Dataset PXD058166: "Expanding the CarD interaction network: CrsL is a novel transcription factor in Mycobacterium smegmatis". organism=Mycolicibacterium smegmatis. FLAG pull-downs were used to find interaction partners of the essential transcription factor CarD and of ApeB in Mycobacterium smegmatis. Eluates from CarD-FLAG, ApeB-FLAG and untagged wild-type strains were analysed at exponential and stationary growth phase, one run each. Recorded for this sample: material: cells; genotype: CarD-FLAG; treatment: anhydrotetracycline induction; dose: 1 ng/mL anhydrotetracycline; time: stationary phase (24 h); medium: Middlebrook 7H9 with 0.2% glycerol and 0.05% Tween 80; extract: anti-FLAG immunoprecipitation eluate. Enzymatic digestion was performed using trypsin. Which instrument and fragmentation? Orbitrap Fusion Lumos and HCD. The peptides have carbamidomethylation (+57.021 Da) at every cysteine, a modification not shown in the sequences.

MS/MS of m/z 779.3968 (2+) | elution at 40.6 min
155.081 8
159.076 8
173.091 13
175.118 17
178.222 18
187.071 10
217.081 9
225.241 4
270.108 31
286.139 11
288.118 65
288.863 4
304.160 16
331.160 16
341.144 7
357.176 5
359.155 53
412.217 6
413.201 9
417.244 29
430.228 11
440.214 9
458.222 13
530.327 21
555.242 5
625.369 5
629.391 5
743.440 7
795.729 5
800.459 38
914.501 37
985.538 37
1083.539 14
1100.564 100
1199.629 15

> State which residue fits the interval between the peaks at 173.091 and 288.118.
A gap of 115.027 fits aspartate (D), residue mass 115.027.

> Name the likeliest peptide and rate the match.
ATDAVDANGNVIIER
Match confidence: 99%

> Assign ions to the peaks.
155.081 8 b2-H2O
159.076 8 int DA-CO
173.091 13 b2
175.118 17 y1
178.222 18 n/a
187.071 10 int DA
217.081 9 int TD
225.241 4 n/a
270.108 31 b3-H2O
286.139 11 int DAV
288.118 65 b3
288.863 4 n/a
304.160 16 y2
331.160 16 a4
341.144 7 b4-H2O
357.176 5 int AVDA
359.155 53 b4
412.217 6 n/a
413.201 9 n/a
417.244 29 y3
430.228 11 a5
440.214 9 b5-H2O
458.222 13 b5
530.327 21 y4
555.242 5 b6-H2O
625.369 5 n/a
629.391 5 y5
743.440 7 y6
795.729 5 n/a
800.459 38 y7
914.501 37 y8
985.538 37 y9
1083.539 14 y10-NH3
1100.564 100 y10
1199.629 15 y11

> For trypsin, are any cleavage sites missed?
Count: 0.

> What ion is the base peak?
What appears at m/z 1100.564 is y10, namely the last 10 residues (DANGNVIIER), charge 1+.